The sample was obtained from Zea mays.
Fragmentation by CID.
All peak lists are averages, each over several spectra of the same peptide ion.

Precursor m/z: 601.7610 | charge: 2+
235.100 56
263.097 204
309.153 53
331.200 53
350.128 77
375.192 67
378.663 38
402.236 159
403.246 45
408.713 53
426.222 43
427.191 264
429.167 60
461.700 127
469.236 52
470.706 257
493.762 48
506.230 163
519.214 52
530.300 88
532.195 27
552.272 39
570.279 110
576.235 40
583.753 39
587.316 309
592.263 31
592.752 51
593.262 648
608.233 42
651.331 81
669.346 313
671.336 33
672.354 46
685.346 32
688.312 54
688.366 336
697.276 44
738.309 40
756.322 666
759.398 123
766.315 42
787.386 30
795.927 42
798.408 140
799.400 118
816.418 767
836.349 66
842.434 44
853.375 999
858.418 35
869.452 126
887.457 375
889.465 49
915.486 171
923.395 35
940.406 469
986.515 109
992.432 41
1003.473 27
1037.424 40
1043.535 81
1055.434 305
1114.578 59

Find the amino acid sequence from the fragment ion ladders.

Precursor (2+) at m/z 601.7610: neutral mass 1201.507 Da.

Beginning at water plus a proton (19.018), read the y ions from the C-terminus:
y? 375.192: +356.174 = a gap of unknown composition
y? 506.230: +131.038 = M
y? 593.262: +87.032 = S
y? 756.322: +163.060 = Y
y? 853.375: +97.053 = P
y? 940.406: +87.031 = S
y? 1055.434: +115.028 = D
Last y -> MH+ (whole peptide): 147.08 = F

b series, reading in from the N-terminus, initial value a proton (1.007):
b2 263.097: +262.090 = possibly D + F, or M + M (order not shown)
b3 350.128: +87.031 = S
b? 697.276: +347.148 = a gap of unknown composition

These steps get as far as FDSPYSM{356.174}, leaving the gaps open.

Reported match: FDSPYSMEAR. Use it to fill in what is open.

- EAR: calculated 356.181, observed 356.174
The whole peptide comes to 1201.507 Da, against 1201.507 measured.

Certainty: 99%
Annotated peaks:
263.097 → b2
350.128 → b3
375.192 → y3
378.663 → y6++
427.191 → y7++
429.167 → b4-H2O
461.700 → y8-H2O++
470.706 → y8++
506.230 → y4
519.214 → y9-H2O++
576.235 → y5-NH3
592.752 → precursor-H2O++
593.262 → y5
608.233 → internal PYSME
697.276 → b6
738.309 → y6-H2O
756.322 → y6
836.349 → y7-NH3
853.375 → y7
940.406 → y8
1037.424 → y9-H2O
1055.434 → y9